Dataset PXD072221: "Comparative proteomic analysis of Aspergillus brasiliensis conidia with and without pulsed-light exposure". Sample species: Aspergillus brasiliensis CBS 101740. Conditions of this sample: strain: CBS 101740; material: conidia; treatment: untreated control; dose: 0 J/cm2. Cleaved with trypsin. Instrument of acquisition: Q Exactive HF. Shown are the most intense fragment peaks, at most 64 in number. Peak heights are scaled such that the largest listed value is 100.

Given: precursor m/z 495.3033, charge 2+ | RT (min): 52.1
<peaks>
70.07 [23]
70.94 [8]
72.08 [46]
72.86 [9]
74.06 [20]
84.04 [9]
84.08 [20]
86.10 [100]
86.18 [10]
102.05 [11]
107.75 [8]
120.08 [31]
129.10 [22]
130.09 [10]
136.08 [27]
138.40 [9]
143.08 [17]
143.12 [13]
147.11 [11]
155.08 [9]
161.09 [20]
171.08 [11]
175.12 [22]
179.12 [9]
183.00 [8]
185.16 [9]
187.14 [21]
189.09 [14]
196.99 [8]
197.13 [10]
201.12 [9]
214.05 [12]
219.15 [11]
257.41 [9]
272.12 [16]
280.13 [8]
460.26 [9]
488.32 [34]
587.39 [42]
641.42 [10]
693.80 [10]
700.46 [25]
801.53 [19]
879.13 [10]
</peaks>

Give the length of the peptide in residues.
Residue count: 9.

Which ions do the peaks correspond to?
Imm-L/I (86.10), Imm-V (72.08), y5 (587.39), y4 (488.32), y6 (700.46), y1 (175.12), a1 (74.06), a2 (161.09), y7 (801.53), b3-H2O (272.12), b2 (189.09), b2-H2O (171.08), SI internal (201.12)

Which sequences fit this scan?
TSTLVSILR [high]

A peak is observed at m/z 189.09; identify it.
The peak at m/z 189.09 is the ion b2, which here means the first 2 residues (TS), charge 1+.

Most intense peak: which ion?
m/z 86.10 is Imm-L/I: the immonium ion of leucine or isoleucine.

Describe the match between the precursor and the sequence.
Computed m/z 495.3031, giving +0.4 ppm error.

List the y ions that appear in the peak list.
y1, y4, y5, y6 and y7.